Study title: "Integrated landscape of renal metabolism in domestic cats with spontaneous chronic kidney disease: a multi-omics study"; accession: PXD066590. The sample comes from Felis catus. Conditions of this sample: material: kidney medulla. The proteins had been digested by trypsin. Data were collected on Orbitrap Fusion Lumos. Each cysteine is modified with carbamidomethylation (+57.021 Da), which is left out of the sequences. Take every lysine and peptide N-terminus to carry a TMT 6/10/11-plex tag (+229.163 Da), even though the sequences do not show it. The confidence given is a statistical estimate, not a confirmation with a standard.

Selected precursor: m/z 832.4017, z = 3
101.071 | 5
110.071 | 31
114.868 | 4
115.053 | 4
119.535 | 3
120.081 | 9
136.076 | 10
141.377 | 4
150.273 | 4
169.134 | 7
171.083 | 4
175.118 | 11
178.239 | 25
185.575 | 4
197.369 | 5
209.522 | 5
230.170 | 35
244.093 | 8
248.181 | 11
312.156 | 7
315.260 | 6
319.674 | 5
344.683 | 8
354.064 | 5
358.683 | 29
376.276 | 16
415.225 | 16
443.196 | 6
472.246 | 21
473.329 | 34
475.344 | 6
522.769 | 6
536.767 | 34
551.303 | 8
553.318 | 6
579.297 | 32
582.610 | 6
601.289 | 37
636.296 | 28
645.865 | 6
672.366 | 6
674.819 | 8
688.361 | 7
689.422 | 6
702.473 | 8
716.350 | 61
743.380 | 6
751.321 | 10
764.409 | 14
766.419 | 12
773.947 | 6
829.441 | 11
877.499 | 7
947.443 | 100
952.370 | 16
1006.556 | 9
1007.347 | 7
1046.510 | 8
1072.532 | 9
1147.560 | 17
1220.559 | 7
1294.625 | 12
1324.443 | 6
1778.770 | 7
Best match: DSFHLNEEFTVPVDMMQAR 99%
Modified residues: only the fixed ones | Monoisotopic mass: 2494.1824 Da | Precursor error: +0.4 ppm | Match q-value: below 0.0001 | Protein's organism: Felis catus | Neutral mass: 2494.183 Da | Order not shown by the fragments: D1-F3, P12-V13, M15-A18
What each peak is:
| m/z | ion |
|---|---|
| 175.118 | y1 |
| 636.296 | y5 |
| 751.321 | y6 |
| 947.443 | y8 |
| 1046.510 | y9 |
| 1147.560 | y10 |
| 1294.625 | y11 |
| 579.297 | b3 |
| 716.350 | b4 |
| 358.683 | b4++ |
| 829.441 | b5 |
| 415.225 | b5++ |
| 472.246 | b6++ |
| 1072.532 | b7 |
| 536.767 | b7++ |
| 601.289 | b8++ |
| 674.819 | b9++ |
| 551.303 | a3 |
| 688.361 | a4 |
| 244.093 | int(NE) |
| 312.156 | int(PVD) |
| 443.196 | int(PVDM) |
| 101.071 | immonium Q |
| 110.071 | immonium H |
| 120.081 | immonium F |
| 230.170 | tag ion |